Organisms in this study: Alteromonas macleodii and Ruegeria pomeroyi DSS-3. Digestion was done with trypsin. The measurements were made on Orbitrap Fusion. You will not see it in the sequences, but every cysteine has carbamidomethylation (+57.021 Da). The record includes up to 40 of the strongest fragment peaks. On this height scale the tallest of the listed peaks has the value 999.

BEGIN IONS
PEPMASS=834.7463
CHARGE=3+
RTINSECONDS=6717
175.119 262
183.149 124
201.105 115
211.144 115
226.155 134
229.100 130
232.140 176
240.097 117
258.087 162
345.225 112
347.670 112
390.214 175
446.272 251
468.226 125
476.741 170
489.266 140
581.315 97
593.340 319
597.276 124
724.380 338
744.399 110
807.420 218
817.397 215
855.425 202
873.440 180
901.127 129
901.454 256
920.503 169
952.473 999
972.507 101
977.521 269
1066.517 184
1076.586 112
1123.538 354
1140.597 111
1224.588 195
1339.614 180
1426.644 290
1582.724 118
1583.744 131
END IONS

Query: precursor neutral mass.
Evaluating 3 × (m/z − 1.00728) gives 2501.217 Da.

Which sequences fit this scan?
- NPKPCPLIGVSDTGNPMMFTLGR, secure, 99%

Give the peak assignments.
175.119 y1 | 232.140 y2 | 345.225 y3 | 446.272 y4 | 593.340 y5 | 724.380 y6 | 855.425 y7 | 952.473 y8 | 476.741 y8²⁺ | 1066.517 y9 | 1123.538 y10 | 1224.588 y11 | 1339.614 y12 | 1426.644 y13 | 1582.724 y15 | 597.276 b5 | 347.670 b6²⁺ | 807.420 b7 | 920.503 b8 | 977.521 b9 | 489.266 b9²⁺ | 1076.586 b10 | 468.226 y8-NH3²⁺ | 183.149 internal PL-CO | 201.105 internal PM-CO | 211.144 internal PL | 226.155 internal PK | 229.100 internal PM | 581.315 internal PCPLI

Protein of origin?
Putative hydro-lyase SPO1111 (SPO1111, Q5LUE3, Ruegeria pomeroyi), residues 59 to 81.

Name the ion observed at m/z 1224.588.
m/z: 1224.588 | Ion: y11 | Description: the last 11 residues (TGNPMMFTLGR), charge 1+